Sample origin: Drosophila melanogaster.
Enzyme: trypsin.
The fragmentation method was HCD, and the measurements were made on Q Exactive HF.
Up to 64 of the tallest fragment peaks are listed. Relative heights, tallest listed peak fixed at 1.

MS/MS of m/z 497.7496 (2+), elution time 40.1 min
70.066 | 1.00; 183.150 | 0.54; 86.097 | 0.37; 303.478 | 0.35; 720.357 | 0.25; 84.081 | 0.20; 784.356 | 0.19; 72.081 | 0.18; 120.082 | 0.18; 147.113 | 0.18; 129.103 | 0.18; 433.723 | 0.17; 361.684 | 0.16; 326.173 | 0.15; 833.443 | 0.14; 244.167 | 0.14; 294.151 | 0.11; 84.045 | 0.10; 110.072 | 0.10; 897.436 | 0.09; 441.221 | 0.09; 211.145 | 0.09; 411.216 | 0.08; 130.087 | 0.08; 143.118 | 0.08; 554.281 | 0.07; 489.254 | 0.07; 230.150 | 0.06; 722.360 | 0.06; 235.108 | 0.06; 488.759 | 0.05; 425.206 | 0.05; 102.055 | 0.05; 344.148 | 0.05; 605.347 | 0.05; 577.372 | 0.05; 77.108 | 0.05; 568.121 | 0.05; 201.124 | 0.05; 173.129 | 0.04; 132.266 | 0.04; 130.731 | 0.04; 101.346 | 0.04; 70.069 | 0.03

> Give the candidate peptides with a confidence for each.
PLDVEFM[+15.9949]K (99%)

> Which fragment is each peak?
{"70.066": "imm. P", "72.081": "imm. V", "84.045": "imm. E-18", "84.081": "imm. K-17", "86.097": "imm. L/I", "102.055": "imm. E", "120.082": "imm. F", "129.103": "y1-18", "130.087": "y1-17", "147.113": "y1", "183.150": "a2", "211.145": "b2", "230.150": "y2-64", "294.151": "y2", "326.173": "b3", "344.148": "int(DVE)", "441.221": "y3", "554.281": "b5", "720.357": "y6-64", "784.356": "y6", "833.443": "y7-64", "897.436": "y7"}

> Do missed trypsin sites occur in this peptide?
Missed sites: 0.

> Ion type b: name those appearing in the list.
b2, b3 and b5.

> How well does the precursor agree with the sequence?
Expected m/z 497.7493; deviation +0.5 ppm.